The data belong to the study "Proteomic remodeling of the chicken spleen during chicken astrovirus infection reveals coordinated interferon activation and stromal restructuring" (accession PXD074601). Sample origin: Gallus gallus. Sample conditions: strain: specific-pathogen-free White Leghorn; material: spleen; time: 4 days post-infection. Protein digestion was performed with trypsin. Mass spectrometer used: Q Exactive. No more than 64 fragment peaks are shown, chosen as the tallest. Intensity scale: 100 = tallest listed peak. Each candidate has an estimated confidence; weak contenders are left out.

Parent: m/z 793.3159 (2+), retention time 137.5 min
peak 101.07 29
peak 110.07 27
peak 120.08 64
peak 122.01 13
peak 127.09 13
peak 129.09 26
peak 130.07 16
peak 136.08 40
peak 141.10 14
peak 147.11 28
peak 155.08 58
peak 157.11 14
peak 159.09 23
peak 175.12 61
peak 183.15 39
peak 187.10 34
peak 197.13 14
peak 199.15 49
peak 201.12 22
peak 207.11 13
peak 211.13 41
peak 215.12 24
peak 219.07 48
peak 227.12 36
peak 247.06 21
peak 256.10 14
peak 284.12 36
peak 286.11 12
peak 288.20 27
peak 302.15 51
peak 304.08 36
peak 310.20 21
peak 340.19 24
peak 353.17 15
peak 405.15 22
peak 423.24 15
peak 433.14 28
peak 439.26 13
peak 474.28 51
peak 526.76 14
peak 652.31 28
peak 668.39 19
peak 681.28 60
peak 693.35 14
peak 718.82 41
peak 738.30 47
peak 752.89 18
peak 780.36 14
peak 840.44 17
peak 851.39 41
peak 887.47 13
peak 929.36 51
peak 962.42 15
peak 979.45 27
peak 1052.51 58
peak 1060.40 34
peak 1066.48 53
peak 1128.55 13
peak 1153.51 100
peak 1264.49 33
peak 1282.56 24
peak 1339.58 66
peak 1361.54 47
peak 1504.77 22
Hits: {"C(+45.99)PGESSQIC(+45.99)DWIR": "99%"}
Modified residues: methylthio (MMTS) blocking on C1 and methylthio (MMTS) blocking on C9; Elemental formula: C64H100N18O21S4; Calculated monoisotopic mass: 1584.6193 Da; Intensity explained: 29%; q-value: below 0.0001; Observed mass: 1584.617 Da; Stretches of unproven order: C9-D10
Peak identities:
peak 101.07 29 ?
peak 110.07 27 ?
peak 120.08 64 ?
peak 122.01 13 a1
peak 127.09 13 ?
peak 129.09 26 ?
peak 130.07 16 ?
peak 136.08 40 ?
peak 141.10 14 ?
peak 147.11 28 ?
peak 155.08 58 ?
peak 157.11 14 ?
peak 159.09 23 ?
peak 175.12 61 y1
peak 183.15 39 ?
peak 187.10 34 ?
peak 197.13 14 ?
peak 199.15 49 ?
peak 201.12 22 ?
peak 207.11 13 ?
peak 211.13 41 ?
peak 215.12 24 ?
peak 219.07 48 ?
peak 227.12 36 ?
peak 247.06 21 b2
peak 256.10 14 ?
peak 284.12 36 ?
peak 286.11 12 ?
peak 288.20 27 y2
peak 302.15 51 ?
peak 304.08 36 ?
peak 310.20 21 ?
peak 340.19 24 ?
peak 353.17 15 ?
peak 405.15 22 ?
peak 423.24 15 ?
peak 433.14 28 ?
peak 439.26 13 ?
peak 474.28 51 y3
peak 526.76 14 ?
peak 652.31 28 ?
peak 668.39 19 ?
peak 681.28 60 ?
peak 693.35 14 ?
peak 718.82 41 y12 2+
peak 738.30 47 y5
peak 752.89 18 ?
peak 780.36 14 ?
peak 840.44 17 ?
peak 851.39 41 y6
peak 887.47 13 ?
peak 929.36 51 ?
peak 962.42 15 y7-NH3
peak 979.45 27 y7
peak 1052.51 58 ?
peak 1060.40 34 ?
peak 1066.48 53 y8
peak 1128.55 13 ?
peak 1153.51 100 y9
peak 1264.49 33 ?
peak 1282.56 24 y10
peak 1339.58 66 y11
peak 1361.54 47 ?
peak 1504.77 22 ?